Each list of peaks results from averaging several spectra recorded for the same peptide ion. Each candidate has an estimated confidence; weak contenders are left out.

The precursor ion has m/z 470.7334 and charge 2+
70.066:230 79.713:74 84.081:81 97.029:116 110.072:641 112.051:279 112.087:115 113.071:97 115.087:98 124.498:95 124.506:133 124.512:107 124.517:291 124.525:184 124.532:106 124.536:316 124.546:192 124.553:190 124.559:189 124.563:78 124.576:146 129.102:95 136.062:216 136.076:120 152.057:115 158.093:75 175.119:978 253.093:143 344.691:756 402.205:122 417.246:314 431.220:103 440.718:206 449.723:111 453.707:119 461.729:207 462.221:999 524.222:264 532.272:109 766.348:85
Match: HDRDIER [near certain]
Modifications: none | Chemical formula: C37H61N15O14 | Theoretical neutral mass: 939.4522 Da | Protein match: Anaerobic ribonucleoside-triphosphate reductase (nrdD, P28903) | Location: 86-92 | Organism: Escherichia coli
Marked peaks: 175.119 [y1 +R], 417.246 [y3 +IE], 532.272 [y4 +D], 344.691 [y5++ +R], 402.205 [y6++ +D], 253.093 [b2 +HD], 524.222 [b4 +RD], 766.348 [b6 +IE], 158.093 [y1-NH3], 461.729 [prec-H2O++], 462.221 [prec-NH3++], 110.072 [imm. H], 112.087 [imm. R-NH3]

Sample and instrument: Sample source (organism): Escherichia coli. Peptide fragmentation: HCD.